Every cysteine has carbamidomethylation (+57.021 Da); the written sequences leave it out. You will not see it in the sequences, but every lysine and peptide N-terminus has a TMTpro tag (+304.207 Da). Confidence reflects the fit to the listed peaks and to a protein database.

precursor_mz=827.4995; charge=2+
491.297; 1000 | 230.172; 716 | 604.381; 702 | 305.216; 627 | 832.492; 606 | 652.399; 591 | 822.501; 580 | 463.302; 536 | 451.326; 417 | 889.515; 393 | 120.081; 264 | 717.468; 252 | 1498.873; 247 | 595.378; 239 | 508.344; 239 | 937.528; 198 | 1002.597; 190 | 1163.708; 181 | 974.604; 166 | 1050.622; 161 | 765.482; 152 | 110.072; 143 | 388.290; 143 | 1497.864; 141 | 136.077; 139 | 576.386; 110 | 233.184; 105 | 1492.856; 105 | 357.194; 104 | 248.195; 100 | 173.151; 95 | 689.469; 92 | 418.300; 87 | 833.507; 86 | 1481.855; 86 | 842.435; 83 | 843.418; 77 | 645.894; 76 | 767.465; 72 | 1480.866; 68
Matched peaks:
| m/z | ion |
|---|---|
| 451.326 | y1 +K |
| 508.344 | y2 +G |
| 595.378 | y3 +S |
| 652.399 | y4 +G |
| 765.482 | y5 +I |
| 822.501 | y6 +G |
| 937.528 | y7 +D |
| 1050.622 | y8 +L |
| 1163.708 | y9 +L |
| 491.297 | b1 +W |
| 604.381 | b2 +L |
| 717.468 | b3 +L |
| 832.492 | b4 +D |
| 889.515 | b5 +G |
| 1002.597 | b6 +I |
| 463.302 | a1 |
| 576.386 | a2 |
| 689.469 | a3 |
| 974.604 | a6 |
| 305.216 | intact tag |
Likeliest peptide: WLLDGIGSGK - 0.99
PTMs: only the fixed ones
Chemical formula: C64[13C]14H126N14[15N]4O20
Monoisotopic mass: 1652.9747 Da
Mass error: +5.9 ppm
Intensity explained: 72%
Order not fixed by the main ion series: none

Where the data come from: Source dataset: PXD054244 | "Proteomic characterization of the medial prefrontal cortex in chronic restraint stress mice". This sample is of Mus musculus origin. Sample conditions: material: medial prefrontal cortex. Protease: trypsin. Run on Orbitrap Fusion Lumos.